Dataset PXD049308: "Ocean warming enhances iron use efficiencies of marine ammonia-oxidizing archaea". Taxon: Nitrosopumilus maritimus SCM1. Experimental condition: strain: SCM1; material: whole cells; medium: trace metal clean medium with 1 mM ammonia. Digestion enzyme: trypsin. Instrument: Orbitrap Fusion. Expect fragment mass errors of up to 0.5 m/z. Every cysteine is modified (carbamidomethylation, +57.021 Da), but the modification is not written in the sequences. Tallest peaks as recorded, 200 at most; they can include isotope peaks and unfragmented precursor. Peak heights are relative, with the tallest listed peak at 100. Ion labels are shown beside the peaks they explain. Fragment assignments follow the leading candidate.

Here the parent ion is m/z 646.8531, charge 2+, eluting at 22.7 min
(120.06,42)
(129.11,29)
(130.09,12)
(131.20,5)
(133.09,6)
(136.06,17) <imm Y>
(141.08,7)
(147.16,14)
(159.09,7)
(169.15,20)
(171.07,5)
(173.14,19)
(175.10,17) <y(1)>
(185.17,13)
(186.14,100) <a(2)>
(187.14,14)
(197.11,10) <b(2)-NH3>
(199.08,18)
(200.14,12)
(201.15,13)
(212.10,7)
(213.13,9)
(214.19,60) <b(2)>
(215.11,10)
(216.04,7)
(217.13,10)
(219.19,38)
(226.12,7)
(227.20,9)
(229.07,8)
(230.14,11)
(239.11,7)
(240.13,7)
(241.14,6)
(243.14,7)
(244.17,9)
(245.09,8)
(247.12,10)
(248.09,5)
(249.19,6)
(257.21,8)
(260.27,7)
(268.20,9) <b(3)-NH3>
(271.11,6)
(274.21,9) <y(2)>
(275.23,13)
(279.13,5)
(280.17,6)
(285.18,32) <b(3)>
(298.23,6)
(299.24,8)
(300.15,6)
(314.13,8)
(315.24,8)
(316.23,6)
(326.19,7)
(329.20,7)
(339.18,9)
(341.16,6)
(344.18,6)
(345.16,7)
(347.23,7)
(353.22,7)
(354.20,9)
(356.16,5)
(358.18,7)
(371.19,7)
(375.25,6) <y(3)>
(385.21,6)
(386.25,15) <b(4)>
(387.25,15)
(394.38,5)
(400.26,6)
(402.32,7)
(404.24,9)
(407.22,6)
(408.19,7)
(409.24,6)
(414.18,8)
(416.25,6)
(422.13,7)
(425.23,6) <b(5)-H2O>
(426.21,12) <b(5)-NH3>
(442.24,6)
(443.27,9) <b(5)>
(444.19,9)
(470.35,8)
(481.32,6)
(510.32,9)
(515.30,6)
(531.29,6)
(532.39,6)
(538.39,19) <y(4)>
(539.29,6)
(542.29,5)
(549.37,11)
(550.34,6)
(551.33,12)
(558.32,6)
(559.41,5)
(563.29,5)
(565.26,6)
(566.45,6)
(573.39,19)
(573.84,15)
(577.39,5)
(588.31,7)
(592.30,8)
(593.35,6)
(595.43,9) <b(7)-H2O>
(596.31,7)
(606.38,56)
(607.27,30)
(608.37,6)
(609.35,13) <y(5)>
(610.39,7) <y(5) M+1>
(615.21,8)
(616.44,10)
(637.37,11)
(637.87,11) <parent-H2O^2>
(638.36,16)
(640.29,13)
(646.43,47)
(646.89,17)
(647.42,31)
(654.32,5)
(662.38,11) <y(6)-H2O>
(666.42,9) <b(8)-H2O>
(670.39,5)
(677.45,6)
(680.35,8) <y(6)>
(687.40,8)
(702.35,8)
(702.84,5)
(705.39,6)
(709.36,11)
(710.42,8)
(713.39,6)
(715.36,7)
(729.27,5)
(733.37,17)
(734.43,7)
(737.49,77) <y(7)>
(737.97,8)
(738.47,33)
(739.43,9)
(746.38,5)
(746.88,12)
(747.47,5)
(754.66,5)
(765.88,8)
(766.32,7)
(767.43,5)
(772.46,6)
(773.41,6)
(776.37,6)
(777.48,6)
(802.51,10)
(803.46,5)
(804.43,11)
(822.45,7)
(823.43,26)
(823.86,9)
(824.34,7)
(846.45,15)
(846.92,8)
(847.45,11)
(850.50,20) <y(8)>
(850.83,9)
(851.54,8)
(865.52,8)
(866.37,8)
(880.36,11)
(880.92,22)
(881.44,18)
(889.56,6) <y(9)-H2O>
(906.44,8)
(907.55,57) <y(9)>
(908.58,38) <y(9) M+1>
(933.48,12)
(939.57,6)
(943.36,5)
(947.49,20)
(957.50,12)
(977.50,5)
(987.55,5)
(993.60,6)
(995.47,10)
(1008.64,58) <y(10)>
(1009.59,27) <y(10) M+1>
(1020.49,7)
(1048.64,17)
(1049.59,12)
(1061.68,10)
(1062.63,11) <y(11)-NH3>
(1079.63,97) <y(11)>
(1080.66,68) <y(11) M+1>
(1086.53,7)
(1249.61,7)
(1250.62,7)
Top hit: NVATGLGAAYTVR, probability 0.99
Elemental formula: C56H93N17O18; Error: +2.5 ppm; Matched intensity: 33%; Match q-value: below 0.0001; Taxon: Nitrosopumilus maritimus; Neutral mass: 1291.692 Da; Order not fixed by the main ion series: N1-V2